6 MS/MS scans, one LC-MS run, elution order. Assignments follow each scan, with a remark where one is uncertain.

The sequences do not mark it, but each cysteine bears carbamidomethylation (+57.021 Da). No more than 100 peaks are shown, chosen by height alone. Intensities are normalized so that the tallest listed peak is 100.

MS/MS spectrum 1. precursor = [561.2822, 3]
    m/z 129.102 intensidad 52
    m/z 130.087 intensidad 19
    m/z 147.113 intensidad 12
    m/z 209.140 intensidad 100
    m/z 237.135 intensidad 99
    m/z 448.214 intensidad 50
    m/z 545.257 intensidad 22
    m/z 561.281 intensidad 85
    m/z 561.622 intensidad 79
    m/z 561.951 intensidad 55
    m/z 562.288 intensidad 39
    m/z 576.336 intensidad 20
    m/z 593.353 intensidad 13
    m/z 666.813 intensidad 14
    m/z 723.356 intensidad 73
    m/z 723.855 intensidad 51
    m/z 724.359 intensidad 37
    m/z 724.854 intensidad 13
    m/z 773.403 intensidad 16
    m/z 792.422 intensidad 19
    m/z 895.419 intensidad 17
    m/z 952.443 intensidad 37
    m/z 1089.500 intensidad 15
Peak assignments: none made
Possible identities: unassigned

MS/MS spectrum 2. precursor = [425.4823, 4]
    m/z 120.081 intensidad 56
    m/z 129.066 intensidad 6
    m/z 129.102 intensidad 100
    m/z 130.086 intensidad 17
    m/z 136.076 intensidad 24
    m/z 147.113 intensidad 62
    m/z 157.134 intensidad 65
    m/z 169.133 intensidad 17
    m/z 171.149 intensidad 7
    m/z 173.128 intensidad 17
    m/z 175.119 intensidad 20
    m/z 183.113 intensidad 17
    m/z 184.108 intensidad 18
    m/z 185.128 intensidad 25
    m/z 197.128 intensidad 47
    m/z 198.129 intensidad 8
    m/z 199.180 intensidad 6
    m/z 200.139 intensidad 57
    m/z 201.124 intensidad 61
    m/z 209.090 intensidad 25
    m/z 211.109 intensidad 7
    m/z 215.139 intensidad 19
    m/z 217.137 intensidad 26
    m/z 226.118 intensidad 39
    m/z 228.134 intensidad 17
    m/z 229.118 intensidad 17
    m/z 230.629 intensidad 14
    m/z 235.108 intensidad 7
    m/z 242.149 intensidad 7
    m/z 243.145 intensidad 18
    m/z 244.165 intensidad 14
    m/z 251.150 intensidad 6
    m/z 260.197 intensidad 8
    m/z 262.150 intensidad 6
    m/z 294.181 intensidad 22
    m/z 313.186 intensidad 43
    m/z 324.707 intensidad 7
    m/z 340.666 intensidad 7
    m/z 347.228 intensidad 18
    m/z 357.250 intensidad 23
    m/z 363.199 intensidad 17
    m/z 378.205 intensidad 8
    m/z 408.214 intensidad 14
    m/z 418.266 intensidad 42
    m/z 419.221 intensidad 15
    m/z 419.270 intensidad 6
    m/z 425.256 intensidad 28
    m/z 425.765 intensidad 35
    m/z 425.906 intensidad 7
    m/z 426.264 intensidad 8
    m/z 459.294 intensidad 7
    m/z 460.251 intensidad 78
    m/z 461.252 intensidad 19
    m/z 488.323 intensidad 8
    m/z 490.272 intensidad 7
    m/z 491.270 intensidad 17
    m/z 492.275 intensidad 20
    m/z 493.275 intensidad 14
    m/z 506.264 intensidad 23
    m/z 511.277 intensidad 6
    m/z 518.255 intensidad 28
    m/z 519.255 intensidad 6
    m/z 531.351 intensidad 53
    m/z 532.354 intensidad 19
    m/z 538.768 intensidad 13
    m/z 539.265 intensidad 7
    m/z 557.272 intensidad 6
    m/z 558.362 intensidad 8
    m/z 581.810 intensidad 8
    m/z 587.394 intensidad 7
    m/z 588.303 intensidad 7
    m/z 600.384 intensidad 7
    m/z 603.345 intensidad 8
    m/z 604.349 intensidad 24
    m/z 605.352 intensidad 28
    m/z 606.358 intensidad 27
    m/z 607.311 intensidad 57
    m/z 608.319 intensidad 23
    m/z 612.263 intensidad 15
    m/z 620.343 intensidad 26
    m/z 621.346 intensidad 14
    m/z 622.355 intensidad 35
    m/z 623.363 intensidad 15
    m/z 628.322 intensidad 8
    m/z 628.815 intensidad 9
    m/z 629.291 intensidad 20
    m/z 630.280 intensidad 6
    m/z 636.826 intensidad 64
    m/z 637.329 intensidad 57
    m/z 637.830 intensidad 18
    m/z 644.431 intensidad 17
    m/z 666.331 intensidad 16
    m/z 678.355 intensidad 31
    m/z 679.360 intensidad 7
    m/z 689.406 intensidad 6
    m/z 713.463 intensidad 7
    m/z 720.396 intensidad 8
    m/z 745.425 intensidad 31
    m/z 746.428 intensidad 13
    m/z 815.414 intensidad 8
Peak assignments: none made
Possible identities: no peptide assigned
Some peaks fit a peptide that may have been co-isolated: KEENQLIASLK [z=3] - y_1 = 147.113, y_2 = 260.197, y_3 = 347.228, y_4 = 418.266, y_5 = 531.351, b_5 = 629.291, y_6 = 644.431

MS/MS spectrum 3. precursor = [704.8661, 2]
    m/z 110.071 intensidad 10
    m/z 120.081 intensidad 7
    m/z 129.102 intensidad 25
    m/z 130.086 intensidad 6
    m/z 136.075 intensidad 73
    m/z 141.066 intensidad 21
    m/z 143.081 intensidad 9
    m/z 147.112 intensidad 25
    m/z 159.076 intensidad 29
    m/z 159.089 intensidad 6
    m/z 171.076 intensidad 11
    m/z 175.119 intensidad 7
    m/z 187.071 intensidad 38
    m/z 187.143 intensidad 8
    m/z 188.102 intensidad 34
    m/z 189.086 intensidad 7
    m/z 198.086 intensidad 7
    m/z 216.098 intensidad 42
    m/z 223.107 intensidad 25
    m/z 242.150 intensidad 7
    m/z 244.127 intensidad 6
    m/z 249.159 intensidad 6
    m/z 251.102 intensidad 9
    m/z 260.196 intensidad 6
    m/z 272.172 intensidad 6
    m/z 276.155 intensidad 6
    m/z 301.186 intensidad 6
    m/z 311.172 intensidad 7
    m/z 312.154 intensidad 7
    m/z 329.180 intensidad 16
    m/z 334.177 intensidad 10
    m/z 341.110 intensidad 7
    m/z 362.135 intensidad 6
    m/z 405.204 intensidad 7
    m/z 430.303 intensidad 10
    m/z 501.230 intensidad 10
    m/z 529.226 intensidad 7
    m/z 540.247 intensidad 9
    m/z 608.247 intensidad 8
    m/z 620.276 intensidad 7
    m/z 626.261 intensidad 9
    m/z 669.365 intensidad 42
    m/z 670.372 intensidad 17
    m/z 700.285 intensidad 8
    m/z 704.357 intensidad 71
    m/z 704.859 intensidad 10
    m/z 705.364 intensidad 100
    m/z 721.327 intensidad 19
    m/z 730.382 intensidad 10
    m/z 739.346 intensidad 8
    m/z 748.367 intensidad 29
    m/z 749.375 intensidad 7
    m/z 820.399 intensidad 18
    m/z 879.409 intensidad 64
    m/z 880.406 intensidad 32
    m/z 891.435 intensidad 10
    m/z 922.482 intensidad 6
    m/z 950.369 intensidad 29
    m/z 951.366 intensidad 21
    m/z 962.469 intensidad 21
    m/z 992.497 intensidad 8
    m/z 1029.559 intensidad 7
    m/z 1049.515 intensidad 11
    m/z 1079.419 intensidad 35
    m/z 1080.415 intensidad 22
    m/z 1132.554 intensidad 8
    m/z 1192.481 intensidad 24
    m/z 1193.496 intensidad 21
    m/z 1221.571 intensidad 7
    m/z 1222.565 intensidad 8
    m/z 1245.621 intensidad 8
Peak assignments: imm(Y) = 136.075, y_1 = 175.119, a_2 = 249.159, y_2 = 272.172, b_3 = 334.177, y_5 = 620.276, y_6 = 721.327, y_7 = 820.399, y_8 = 891.435, y_9 = 962.469
Possible identities:
1) LYGLAAVTSTCPR [98%]
Calculated mass: 1407.7180 Da; Explained intensity: 14%; Bond coverage: 8 of 12; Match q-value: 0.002; Residues whose order the peaks leave open: L1-G3, S9-C11

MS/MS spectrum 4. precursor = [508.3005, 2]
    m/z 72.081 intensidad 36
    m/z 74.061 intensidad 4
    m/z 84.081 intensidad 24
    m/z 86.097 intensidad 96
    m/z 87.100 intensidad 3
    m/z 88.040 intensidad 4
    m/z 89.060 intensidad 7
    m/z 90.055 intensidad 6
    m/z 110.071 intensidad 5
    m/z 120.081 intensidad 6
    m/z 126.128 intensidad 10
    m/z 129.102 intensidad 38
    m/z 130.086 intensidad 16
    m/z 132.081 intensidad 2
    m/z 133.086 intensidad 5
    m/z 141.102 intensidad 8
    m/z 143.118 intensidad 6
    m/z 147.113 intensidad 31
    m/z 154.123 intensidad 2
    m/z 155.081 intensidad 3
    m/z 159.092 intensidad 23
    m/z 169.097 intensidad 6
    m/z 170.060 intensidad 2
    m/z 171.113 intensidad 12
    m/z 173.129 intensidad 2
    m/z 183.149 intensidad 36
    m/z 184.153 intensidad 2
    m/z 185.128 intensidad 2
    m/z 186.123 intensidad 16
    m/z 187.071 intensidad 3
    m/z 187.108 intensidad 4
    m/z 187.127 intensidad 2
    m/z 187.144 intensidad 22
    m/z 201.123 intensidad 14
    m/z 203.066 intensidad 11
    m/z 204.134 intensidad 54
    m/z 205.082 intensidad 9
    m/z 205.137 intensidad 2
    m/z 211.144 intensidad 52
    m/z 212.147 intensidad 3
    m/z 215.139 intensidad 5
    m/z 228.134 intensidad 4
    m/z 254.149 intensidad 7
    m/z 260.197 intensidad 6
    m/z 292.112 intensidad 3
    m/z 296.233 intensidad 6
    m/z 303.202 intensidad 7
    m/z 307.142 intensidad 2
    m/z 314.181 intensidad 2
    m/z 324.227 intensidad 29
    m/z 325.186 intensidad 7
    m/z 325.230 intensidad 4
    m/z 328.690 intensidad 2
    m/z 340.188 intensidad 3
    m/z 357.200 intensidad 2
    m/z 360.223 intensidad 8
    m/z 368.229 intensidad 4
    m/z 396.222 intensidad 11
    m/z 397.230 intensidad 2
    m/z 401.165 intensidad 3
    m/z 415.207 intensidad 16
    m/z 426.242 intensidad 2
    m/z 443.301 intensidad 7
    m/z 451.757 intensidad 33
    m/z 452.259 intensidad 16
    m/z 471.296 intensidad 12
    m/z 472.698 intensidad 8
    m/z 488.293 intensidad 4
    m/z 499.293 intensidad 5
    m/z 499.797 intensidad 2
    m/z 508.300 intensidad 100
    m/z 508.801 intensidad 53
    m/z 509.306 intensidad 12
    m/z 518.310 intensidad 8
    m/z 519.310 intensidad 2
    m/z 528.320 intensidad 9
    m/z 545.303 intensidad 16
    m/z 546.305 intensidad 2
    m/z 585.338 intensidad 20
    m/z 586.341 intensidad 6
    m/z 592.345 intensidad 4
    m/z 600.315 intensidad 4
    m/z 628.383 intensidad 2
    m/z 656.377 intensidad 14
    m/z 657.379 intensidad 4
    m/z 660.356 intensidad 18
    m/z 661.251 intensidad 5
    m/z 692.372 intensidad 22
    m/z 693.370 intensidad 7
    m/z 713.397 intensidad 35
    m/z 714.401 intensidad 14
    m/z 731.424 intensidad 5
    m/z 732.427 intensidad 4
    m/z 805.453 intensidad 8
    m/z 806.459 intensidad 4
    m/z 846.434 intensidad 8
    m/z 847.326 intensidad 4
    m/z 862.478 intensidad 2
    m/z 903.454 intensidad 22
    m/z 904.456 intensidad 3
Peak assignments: none made
Possible identities: no confident match

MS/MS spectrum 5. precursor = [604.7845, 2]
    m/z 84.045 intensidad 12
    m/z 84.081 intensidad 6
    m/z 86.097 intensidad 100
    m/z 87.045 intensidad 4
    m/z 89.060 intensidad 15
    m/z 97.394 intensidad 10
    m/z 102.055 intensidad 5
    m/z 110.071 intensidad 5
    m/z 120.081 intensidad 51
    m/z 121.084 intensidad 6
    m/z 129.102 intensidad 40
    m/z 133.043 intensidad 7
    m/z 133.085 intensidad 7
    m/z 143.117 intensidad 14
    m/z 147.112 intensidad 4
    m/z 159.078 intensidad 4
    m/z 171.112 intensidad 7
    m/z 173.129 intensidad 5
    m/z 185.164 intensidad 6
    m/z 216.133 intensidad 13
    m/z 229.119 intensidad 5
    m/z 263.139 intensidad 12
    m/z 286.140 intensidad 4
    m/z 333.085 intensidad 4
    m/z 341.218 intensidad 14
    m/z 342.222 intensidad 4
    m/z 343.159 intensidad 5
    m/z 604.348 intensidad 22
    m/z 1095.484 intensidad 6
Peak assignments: none made
Possible identities: no reliable match

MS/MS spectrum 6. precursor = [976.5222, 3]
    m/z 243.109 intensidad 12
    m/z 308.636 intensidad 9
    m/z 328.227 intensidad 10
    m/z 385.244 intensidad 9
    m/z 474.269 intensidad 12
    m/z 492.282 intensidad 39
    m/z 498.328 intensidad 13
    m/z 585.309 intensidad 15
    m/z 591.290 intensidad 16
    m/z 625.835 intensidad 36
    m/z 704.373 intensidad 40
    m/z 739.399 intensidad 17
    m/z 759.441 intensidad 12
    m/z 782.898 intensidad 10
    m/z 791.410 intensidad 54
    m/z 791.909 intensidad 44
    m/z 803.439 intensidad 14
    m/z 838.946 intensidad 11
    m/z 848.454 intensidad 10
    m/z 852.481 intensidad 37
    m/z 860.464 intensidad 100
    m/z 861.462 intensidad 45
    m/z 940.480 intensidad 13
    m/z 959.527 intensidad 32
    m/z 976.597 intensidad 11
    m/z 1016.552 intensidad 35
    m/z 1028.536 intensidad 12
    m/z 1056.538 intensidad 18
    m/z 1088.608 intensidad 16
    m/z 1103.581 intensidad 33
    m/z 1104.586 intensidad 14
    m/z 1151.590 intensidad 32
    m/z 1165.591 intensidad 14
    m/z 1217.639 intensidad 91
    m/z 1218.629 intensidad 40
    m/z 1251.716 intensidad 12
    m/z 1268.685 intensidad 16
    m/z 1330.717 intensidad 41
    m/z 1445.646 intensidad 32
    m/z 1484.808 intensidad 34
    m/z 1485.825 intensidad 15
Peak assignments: none made
Possible identities: unknown

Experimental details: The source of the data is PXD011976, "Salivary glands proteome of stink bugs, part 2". Organism: Nezara viridula. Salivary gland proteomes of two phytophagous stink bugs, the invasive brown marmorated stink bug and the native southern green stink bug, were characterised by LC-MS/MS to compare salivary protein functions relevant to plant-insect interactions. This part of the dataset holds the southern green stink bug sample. Sample details: material: salivary glands; sex and stage: mature female; extract: soluble protein extract, trypsin digest. Digestion of the proteins employed trypsin. The mass spectrometer used for acquisition was Q Exactive Plus.